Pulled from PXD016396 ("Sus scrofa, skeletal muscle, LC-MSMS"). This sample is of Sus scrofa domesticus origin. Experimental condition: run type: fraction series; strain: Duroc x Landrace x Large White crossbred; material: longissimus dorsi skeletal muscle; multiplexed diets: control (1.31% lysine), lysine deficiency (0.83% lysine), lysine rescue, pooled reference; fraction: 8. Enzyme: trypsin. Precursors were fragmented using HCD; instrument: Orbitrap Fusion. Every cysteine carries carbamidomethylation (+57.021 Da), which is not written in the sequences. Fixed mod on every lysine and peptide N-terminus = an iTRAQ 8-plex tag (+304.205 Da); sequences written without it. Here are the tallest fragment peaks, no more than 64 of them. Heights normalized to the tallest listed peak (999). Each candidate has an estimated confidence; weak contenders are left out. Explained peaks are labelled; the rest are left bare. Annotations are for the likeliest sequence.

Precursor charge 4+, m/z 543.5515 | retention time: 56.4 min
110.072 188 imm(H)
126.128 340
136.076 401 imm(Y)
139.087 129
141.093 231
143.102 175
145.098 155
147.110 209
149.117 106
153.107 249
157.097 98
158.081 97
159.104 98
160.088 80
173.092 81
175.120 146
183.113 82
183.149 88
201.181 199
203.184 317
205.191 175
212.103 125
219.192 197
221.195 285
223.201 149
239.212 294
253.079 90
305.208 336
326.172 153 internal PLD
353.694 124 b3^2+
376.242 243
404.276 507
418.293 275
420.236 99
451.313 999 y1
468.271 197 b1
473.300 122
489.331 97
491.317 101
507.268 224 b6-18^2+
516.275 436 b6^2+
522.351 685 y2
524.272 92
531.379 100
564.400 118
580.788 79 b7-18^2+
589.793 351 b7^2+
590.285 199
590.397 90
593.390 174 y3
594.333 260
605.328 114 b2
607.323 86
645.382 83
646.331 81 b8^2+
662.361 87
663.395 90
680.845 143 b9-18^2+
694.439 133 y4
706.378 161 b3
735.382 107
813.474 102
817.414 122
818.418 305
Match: YHTPLDM[Oxidation]LSVTAAK - 0.99
Modifications: oxidation on M7
Molecular formula: C83[13C]14H159N23[15N]2O28S
Intensity explained: 37%
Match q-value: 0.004
Order not shown by the fragments: P4-D6, S9-V10